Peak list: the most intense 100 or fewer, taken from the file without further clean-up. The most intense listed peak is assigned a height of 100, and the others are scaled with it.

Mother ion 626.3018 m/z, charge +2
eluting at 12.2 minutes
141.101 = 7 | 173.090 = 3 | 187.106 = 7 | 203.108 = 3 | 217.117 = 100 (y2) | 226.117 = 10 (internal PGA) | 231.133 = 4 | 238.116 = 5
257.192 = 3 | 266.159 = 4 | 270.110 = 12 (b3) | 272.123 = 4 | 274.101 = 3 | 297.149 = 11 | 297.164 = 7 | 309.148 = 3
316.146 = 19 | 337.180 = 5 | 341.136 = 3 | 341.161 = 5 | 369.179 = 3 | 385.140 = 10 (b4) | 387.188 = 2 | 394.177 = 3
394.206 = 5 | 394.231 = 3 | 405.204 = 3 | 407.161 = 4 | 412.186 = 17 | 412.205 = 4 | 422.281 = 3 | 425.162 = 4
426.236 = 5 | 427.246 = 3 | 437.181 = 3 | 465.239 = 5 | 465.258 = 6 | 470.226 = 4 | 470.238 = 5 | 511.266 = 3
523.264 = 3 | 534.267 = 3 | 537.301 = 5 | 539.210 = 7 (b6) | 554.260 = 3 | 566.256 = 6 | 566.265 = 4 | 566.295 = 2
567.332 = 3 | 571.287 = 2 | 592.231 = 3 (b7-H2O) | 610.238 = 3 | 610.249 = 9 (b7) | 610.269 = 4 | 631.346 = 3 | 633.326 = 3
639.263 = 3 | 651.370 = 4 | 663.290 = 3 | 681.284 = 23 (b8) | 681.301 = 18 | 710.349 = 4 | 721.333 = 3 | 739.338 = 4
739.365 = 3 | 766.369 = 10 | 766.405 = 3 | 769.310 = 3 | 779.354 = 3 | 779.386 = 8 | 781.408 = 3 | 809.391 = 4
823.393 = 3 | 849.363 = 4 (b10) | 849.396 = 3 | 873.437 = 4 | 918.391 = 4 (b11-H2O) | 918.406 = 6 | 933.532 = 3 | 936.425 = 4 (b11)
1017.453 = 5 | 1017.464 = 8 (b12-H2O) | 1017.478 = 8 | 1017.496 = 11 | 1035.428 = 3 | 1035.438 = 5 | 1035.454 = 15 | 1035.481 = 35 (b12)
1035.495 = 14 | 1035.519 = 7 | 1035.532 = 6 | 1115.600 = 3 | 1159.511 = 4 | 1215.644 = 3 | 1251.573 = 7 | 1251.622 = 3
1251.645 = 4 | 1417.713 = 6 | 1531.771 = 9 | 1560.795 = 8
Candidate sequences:
1) DPGDPGAAPASVPT, 99%
Modified residues: none | Precursor mass error: +8.9 ppm | Share of listed intensity explained: 34% | Backbone bonds with an ion: 8 of 13 | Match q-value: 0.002 | Protein match: Immunity-related GTPase family Q protein (IRGQ, Q8WZA9) | Precursor neutral mass: 1250.589 Da | Residues whose order the peaks leave open: D1-G3, P5-G6, P9-A10, P13-T14

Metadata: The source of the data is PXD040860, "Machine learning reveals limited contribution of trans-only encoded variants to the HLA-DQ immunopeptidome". Sample origin: Homo sapiens. Sample details: run type: fraction series; strain: IHW09090; material: HLA-homozygous B lymphoblastoid cells; medium: RPMI with 15% fetal bovine serum and sodium pyruvate; extract: HLA-DQ-bound peptides (SPVL3 antibody affinity eluate); fraction: RP-HPLC fraction 17. Peptides analyzed as is, no protease digest. Data acquired on TripleTOF 5600.